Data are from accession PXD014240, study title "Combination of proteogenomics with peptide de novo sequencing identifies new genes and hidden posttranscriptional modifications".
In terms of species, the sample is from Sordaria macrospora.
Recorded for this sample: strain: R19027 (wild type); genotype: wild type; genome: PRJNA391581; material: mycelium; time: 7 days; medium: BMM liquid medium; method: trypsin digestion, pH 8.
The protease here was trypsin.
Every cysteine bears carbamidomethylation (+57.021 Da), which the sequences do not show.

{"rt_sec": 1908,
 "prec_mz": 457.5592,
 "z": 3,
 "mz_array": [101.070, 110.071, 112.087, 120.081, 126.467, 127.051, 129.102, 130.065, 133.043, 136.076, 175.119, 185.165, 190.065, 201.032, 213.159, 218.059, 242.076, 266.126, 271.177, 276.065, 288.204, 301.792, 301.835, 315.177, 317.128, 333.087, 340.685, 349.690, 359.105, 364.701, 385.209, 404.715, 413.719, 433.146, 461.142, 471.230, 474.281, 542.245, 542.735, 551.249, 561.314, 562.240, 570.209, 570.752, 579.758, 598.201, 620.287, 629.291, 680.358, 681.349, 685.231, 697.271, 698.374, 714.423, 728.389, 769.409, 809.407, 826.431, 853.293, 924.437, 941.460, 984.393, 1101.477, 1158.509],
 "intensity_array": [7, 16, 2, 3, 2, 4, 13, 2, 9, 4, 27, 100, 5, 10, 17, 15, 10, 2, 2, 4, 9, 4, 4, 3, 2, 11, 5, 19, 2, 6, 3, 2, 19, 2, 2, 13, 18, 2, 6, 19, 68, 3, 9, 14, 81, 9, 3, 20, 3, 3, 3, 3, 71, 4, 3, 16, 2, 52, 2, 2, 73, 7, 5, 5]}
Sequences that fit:
  IVGCDGAHSWLR | 99%
PTMs: only the fixed ones; Chemical formula: C59H91N19O17S; Theoretical neutral mass: 1369.6561 Da; Precursor mass error: -0.2 ppm; Share of listed intensity explained: 86%; From protein: Phenol 2-monooxygenase (SMACR_03046, A0A8S8ZU06); Precursor neutral mass: 1369.656 Da; Specificity: one end was not made by the enzyme; Stretches of unproven order: none
Peak annotations:
mz,ion
175.12,y1
288.20,y2
474.28,y3
561.31,y4
698.37,y5
349.69,y5 2+
769.41,y6
385.21,y6 2+
826.43,y7
413.72,y7 2+
941.46,y8
471.23,y8 2+
1101.48,y9
551.25,y9 2+
1158.51,y10
579.76,y10 2+
629.29,y11 2+
213.16,b2
271.18,y2-NH3
680.36,y5-H2O
681.35,y5-NH3
340.69,y5-H2O 2+
809.41,y7-NH3
404.72,y7-H2O 2+
924.44,y8-NH3
542.74,y9-NH3 2+
570.75,y10-H2O 2+
620.29,y11-H2O 2+
185.17,a2
190.07,int(GC-CO)
218.06,int(GC)
266.13,int(GAH)
276.07,int(CD)
317.13,int(VGC)
333.09,int(GCD)
110.07,immonium H
112.09,immonium R-NH3
133.04,immonium C(cam)